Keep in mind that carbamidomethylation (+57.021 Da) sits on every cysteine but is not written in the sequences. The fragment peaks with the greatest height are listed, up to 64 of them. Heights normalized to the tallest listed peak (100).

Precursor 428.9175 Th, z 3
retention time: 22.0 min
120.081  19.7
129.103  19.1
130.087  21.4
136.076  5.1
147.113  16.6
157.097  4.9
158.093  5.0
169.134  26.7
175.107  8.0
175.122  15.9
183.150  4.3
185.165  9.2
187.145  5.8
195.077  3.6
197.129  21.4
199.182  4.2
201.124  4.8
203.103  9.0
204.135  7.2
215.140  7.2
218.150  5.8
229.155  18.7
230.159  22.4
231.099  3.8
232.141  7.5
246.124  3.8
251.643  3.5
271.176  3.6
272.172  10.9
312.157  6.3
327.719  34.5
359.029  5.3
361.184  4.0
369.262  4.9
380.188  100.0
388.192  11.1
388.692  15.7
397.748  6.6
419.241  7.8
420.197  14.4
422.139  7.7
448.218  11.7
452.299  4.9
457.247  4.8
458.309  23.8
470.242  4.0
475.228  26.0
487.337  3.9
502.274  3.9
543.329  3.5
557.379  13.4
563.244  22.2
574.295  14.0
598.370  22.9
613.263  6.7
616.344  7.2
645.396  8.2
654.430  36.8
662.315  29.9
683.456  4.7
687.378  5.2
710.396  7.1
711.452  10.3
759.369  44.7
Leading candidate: RIVTQLVNEGR
Conf.: 0.90
Mods: none; Elemental formula: C54H97N19O17; Theoretical neutral mass: 1283.7310 Da; Backbone bonds with an ion: 7 of 10; Taxon: Danio rerio; Precursor neutral mass: 1283.731 Da
Fragment assignments:
120.081  19.7 (?)
129.103  19.1 (?)
130.087  21.4 (?)
136.076  5.1 (?)
147.113  16.6 (?)
157.097  4.9 (?)
158.093  5.0 (y_1-NH3)
169.134  26.7 (?)
175.107  8.0 (?)
175.122  15.9 (y_1)
183.150  4.3 (?)
185.165  9.2 (?)
187.145  5.8 (?)
195.077  3.6 (?)
197.129  21.4 (?)
199.182  4.2 (?)
201.124  4.8 (?)
203.103  9.0 (?)
204.135  7.2 (?)
215.140  7.2 (?)
218.150  5.8 (?)
229.155  18.7 (?)
230.159  22.4 (?)
231.099  3.8 (?)
232.141  7.5 (y_2)
246.124  3.8 (?)
251.643  3.5 (?)
271.176  3.6 (?)
272.172  10.9 (?)
312.157  6.3 (?)
327.719  34.5 (?)
359.029  5.3 (?)
361.184  4.0 (y_3)
369.262  4.9 (b_3)
380.188  100.0 (?)
388.192  11.1 (?)
388.692  15.7 (?)
397.748  6.6 (?)
419.241  7.8 (?)
420.197  14.4 (?)
422.139  7.7 (?)
448.218  11.7 (?)
452.299  4.9 (b_4-H2O)
457.247  4.8 (?)
458.309  23.8 (?)
470.242  4.0 (?)
475.228  26.0 (y_4)
487.337  3.9 (?)
502.274  3.9 (?)
543.329  3.5 (?)
557.379  13.4 (?)
563.244  22.2 (?)
574.295  14.0 (y_5)
598.370  22.9 (b_5)
613.263  6.7 (?)
616.344  7.2 (?)
645.396  8.2 (?)
654.430  36.8 (?)
662.315  29.9 (?)
683.456  4.7 (a_6)
687.378  5.2 (y_6)
710.396  7.1 (?)
711.452  10.3 (b_6)
759.369  44.7 (?)

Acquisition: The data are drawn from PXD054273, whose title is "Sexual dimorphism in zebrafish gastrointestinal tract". The sample was obtained from Danio rerio. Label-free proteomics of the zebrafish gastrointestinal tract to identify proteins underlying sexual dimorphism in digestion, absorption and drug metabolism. Conditions of this sample: material: gastrointestinal tract. The proteins underwent trypsin digestion. The measurements used Q Exactive HF as the mass spectrometer and HCD for fragmentation.